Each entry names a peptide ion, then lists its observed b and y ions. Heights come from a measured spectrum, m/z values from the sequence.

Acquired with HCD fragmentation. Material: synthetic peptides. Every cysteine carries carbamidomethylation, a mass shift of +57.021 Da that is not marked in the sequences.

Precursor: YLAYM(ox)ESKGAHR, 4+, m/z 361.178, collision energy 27
156.593; 31 (y2^2)
175.119; 270 (y1)
220.622; 45 (y4^2)
277.155; 152 (b2)
284.669; 42 (y5^2)
311.152; 26 (y8^3)
312.178; 127 (y2)
328.185; 189 (y6^2)
348.192; 69 (b3)
365.506; 223 (y9^3)
383.215; 73 (y3)
389.185; 96 (y10^3)
392.707; 154 (y7^2)
440.236; 578 (y4)
466.224; 1000 (y8^2)
511.255; 12 (b4)
547.756; 802 (y9^2)
568.331; 139 (y5)
583.275; 415 (y10^2)
655.363; 220 (y6)
784.406; 218 (y7)
931.441; 26 (y8)

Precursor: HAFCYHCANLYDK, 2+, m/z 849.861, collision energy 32
147.113; 190 (y1)
209.103; 1000 (b2)
262.140; 401 (y2)
356.172; 140 (b3)
408.666; 33 (b6^2)
425.203; 310 (y3)
488.681; 116 (b7^2)
516.202; 107 (b4)
524.200; 94 (b8^2)
538.287; 109 (y4)
581.221; 623 (b9^2)
637.763; 228 (b10^2)
652.330; 62 (y5)
672.279; 60 (y10^2)
679.266; 112 (b5)
723.367; 80 (y6)
745.813; 82 (y11^2)
776.808; 96 (b12^2)
781.332; 80 (y12^2)
816.325; 172 (b6)
883.398; 196 (y7)
976.355; 70 (b7)
1020.457; 170 (y8)
1047.392; 37 (b8)
1161.435; 162 (b9)
1183.520; 133 (y9)
1274.519; 126 (b10)
1343.551; 118 (y10)
1490.619; 191 (y11)
1552.610; 26 (b12)
1561.656; 74 (y12)

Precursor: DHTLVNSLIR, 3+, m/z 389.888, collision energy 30
144.605; 14 (y2^2)
175.119; 487 (y1)
201.147; 16 (y3^2)
253.093; 390 (b2)
288.203; 1000 (y2)
354.141; 533 (b3)
384.188; 9 (b7^2)
401.287; 294 (y3)
467.225; 529 (b4)
488.319; 444 (y4)
566.293; 260 (b5)
602.362; 387 (y5)
680.336; 66 (b6)
767.368; 13 (b7)

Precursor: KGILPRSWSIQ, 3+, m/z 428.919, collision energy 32
147.076; 1000 (y1)
186.124; 38 (b2)
260.160; 35 (y2)
299.208; 100 (b3)
333.227; 15 (b6^2)
376.742; 11 (b7^2)
412.292; 80 (b4)
469.782; 71 (b8^2)
513.298; 335 (b9^2)
569.840; 23 (b10^2)
752.478; 18 (b7)
938.557; 31 (b8)
1025.589; 180 (b9)

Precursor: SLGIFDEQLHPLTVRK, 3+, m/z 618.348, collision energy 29
147.113; 49 (y1)
201.123; 269 (b2)
258.145; 304 (b3)
303.214; 22 (y2)
402.282; 14 (y3)
425.767; 31 (y7^2)
503.330; 36 (y4)
546.338; 22 (y9^2)
610.859; 146 (y10^2)
616.414; 11 (y5)
668.373; 210 (y11^2)
713.467; 395 (y6)
741.907; 936 (y12^2)
762.367; 16 (b7)
798.449; 136 (y13^2)
826.960; 1000 (y14^2)
850.526; 152 (y7)
963.610; 55 (y8)
1091.668; 19 (y9)
1335.738; 12 (y11)

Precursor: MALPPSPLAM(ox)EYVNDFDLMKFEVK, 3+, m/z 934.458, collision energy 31
147.113; 290 (y1)
203.085; 1000 (b2)
246.181; 370 (y2)
316.169; 311 (b3)
375.224; 92 (y3)
413.222; 62 (b4)
505.273; 45 (y8^2)
522.292; 286 (y4)
578.807; 51 (y9^2)
597.307; 41 (b6)
636.321; 66 (y10^2)
650.387; 181 (y5)
693.342; 118 (y11^2)
694.359; 158 (b7)
742.876; 43 (y12^2)
781.428; 84 (y6)
824.408; 176 (y13^2)
894.512; 86 (y7)
997.966; 81 (y16^2)
1009.539; 107 (y8)
1025.516; 128 (b10)
1054.508; 35 (y17^2)
1103.034; 186 (y18^2)
1146.550; 80 (y19^2)
1156.607; 105 (y9)
1195.076; 208 (y20^2)
1243.603; 285 (y21^2)
1271.634; 42 (y10)
1385.677; 126 (y11)
1484.745; 46 (y12)

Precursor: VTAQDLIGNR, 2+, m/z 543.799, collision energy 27
175.119; 59 (y1)
201.123; 697 (b2)
272.160; 18 (b3)
289.162; 46 (y2)
346.183; 817 (y3)
400.219; 114 (b4)
408.222; 185 (y7^2)
443.741; 237 (y8^2)
459.267; 534 (y4)
494.265; 223 (y9^2)
515.246; 89 (b5)
572.352; 344 (y5)
628.330; 72 (b6)
687.378; 733 (y6)
741.414; 36 (b7)
815.437; 465 (y7)
886.474; 1000 (y8)
912.479; 4 (b9)
987.522; 229 (y9)

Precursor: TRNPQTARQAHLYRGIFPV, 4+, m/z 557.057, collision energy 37
118.086; 75 (y1)
215.139; 1000 (y2)
258.156; 48 (b2)
362.207; 34 (y3)
372.199; 73 (b3)
421.222; 55 (b11^3)
458.916; 15 (b12^3)
463.252; 71 (b8^2)
486.277; 24 (y12^3)
513.271; 37 (b13^3)
527.281; 46 (b9^2)
562.800; 138 (b10^2)
565.305; 130 (b14^3)
584.312; 354 (b15^3)
597.310; 18 (b5)
622.006; 756 (b16^3)
631.329; 178 (b11^2)
656.690; 218 (y17^3)
671.029; 753 (b17^3)
687.871; 27 (b12^2)
769.395; 39 (b7)
769.403; 39 (b13^2)
851.477; 54 (y7)
932.506; 26 (b16^2)
964.561; 37 (y8)

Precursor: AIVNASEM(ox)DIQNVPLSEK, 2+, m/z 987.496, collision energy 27
147.113; 37 (y1)
185.128; 114 (b2)
284.197; 49 (b3)
363.187; 166 (y3)
398.240; 41 (b4)
469.277; 89 (b5)
573.324; 1000 (y5)
672.393; 77 (y6)
685.352; 37 (b7)
786.436; 90 (y7)
895.435; 37 (y16^2)
914.494; 129 (y8)
1142.605; 63 (y10)
1188.557; 38 (b11)
1302.599; 51 (b12)
1401.668; 177 (b13)
1505.715; 91 (y13)
1576.752; 45 (y14)
1690.795; 37 (y15)

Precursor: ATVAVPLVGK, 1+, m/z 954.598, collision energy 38
147.113; 168 (y1)
173.092; 227 (b2)
204.134; 483 (y2)
272.160; 905 (b3)
303.203; 988 (y3)
343.198; 985 (b4)
513.340; 1000 (y5)

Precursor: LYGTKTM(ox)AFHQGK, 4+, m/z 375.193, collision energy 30
147.113; 541 (y1)
204.134; 572 (y2)
235.130; 194 (y4^2)
277.155; 55 (b2)
308.664; 155 (y5^2)
332.193; 637 (y3)
344.182; 68 (y6^2)
355.183; 146 (y9^3)
407.873; 301 (y11^3)
417.700; 76 (y7^2)
435.224; 65 (b4)
468.224; 382 (y8^2)
469.252; 1000 (y4)
515.257; 82 (b9^2)
532.271; 358 (y9^2)
582.795; 143 (y10^2)
611.306; 351 (y11^2)
616.320; 456 (y5)
687.357; 568 (y6)
834.393; 221 (y7)
935.440; 277 (y8)

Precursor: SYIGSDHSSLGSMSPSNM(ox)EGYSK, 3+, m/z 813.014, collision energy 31
147.113; 122 (y1)
234.145; 319 (y2)
251.103; 708 (b2)
364.187; 88 (b3)
454.230; 290 (y4)
514.721; 576 (y9^2)
558.237; 112 (y10^2)
583.272; 229 (y5)
596.267; 71 (b12^2)
760.326; 69 (b7)
844.351; 103 (y7)
847.358; 139 (b8)
931.383; 315 (y8)
934.390; 169 (b9)
1028.435; 1000 (y9)
1037.428; 112 (y20^2)
1047.474; 186 (b10)
1104.496; 138 (b11)
1115.467; 194 (y10)
1191.528; 279 (b12)
1409.600; 79 (b14)

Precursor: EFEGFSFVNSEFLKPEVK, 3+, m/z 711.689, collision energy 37
147.113; 365 (y1)
246.181; 435 (y2)
277.118; 153 (b2)
472.277; 1000 (y4)
538.803; 71 (y9^2)
600.372; 280 (y5)
860.524; 170 (y7)
989.567; 95 (y8)
1076.599; 109 (y9)
1190.642; 208 (y10)
1289.710; 109 (y11)

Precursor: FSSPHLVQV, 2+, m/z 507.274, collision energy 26
118.086; 582 (y1)
235.108; 756 (b2)
246.145; 474 (y2)
335.171; 146 (b6^2)
345.213; 74 (y3)
384.706; 173 (b7^2)
390.224; 93 (y7^2)
433.740; 72 (y8^2)
448.735; 502 (b8^2)
556.251; 128 (b5)
595.356; 256 (y5)
669.336; 312 (b6)
692.409; 467 (y6)
768.404; 1000 (b7)
779.441; 754 (y7)
866.473; 762 (y8)
896.462; 588 (b8)